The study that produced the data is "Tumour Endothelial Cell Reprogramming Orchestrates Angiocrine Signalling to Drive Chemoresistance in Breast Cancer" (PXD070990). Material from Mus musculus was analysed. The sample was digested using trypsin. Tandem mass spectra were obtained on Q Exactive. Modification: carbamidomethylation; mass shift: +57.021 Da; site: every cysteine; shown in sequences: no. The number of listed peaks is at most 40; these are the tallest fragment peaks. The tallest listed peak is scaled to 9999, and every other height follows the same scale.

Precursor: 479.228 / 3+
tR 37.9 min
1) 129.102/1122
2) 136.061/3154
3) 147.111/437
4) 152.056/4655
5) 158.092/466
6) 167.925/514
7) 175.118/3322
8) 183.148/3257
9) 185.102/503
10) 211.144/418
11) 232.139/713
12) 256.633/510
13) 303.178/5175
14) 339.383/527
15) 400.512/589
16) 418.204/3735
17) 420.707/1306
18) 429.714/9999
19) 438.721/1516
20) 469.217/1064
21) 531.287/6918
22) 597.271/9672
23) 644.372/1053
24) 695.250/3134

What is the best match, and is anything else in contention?
RQDS(ph)AGPILDGAR
Confidence in the match: 99%

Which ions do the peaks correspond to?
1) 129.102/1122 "unassigned"
2) 136.061/3154 "unassigned"
3) 147.111/437 "unassigned"
4) 152.056/4655 "unassigned"
5) 158.092/466 "y1-NH3"
6) 167.925/514 "unassigned"
7) 175.118/3322 "y1"
8) 183.148/3257 "internal-PI-CO"
9) 185.102/503 "unassigned"
10) 211.144/418 "internal-PI"
11) 232.139/713 "unassigned"
12) 256.633/510 "unassigned"
13) 303.178/5175 "y3"
14) 339.383/527 "unassigned"
15) 400.512/589 "unassigned"
16) 418.204/3735 "y4"
17) 420.707/1306 "unassigned"
18) 429.714/9999 "unassigned"
19) 438.721/1516 "unassigned"
20) 469.217/1064 "b4-H3PO4"
21) 531.287/6918 "y5"
22) 597.271/9672 "b6-H3PO4"
23) 644.372/1053 "y6"
24) 695.250/3134 "b6"

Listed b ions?
b6.

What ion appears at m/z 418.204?
Peak at m/z 418.204, assigned y4: the last 4 residues (DGAR), charge 1+.

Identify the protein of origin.
Cingulin-like protein 1 (Cgnl1, Q6AW69), residues 281 to 293.

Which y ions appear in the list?
y1, y3, y4, y5 and y6.